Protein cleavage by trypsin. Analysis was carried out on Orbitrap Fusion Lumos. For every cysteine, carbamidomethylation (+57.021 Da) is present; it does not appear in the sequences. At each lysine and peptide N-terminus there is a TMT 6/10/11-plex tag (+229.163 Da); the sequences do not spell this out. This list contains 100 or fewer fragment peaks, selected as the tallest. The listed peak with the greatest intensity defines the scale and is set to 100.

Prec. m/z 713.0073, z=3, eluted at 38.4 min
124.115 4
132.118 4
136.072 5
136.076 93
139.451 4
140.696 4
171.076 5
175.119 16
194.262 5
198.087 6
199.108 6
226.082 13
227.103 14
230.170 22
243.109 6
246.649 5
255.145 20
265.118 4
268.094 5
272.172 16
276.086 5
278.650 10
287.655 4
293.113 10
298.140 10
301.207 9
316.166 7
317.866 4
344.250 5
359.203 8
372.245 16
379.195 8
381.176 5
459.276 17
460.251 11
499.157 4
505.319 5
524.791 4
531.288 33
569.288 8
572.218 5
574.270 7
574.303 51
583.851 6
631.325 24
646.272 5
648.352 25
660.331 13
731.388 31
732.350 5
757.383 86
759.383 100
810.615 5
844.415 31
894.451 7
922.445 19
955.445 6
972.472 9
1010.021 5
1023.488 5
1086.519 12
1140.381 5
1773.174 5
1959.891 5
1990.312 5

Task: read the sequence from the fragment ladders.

Neutral mass 2136.000 Da (precursor m/z 713.0073, 3+).

For the y series, read from the C-terminus and start from water plus a proton (19.018):
y1 175.119: +156.101 = R
y2 272.172: +97.053 = P
y3 359.203: +87.031 = S
y4 460.251: +101.048 = T
y5 531.288: +71.037 = A
y6 660.331: +129.043 = E
y7 757.383: +97.052 = P
y8 844.415: +87.032 = S
y9 972.472: +128.057 = Q
y10 1086.519: +114.047 = N
Mass difference, last y ion to MH+: 1050.49 = a gap (residues unknown)

b ladder from the N-terminus, baseline proton = 1.007:
b1 301.207: +300.200 = A with the terminal +229.16
b2 372.245: +71.038 = A
b3 459.276: +87.031 = S
b4 574.303: +115.027 = D
b5 631.325: +57.022 = G
b6 759.383: +128.058 = Q
b7 922.445: +163.062 = Y

From b 922.445, y 1086.519 and the neutral mass: 129.05 = E

Calculated mass 2135.992 Da; matched peptide AASDGQYENQSPEATSPR.

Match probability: 99%
Ions assigned:
  175.119 y1
  272.172 y2
  359.203 y3
  460.251 y4
  531.288 y5
  660.331 y6
  757.383 y7
  379.195 y7++
  844.415 y8
  972.472 y9
  1086.519 y10
  301.207 b1
  372.245 b2
  459.276 b3
  574.303 b4
  631.325 b5
  759.383 b6
  922.445 b7
  255.145 y2-NH3
  955.445 y9-NH3
  344.250 a2
  731.388 a6
  894.451 a7
  199.108 PE-CO internal
  227.103 PE internal
  243.109 NQ internal
  265.118 YE-CO internal
  293.113 YE internal
  298.140 PEA internal
  136.076 Y immonium
  230.170 cleaved tag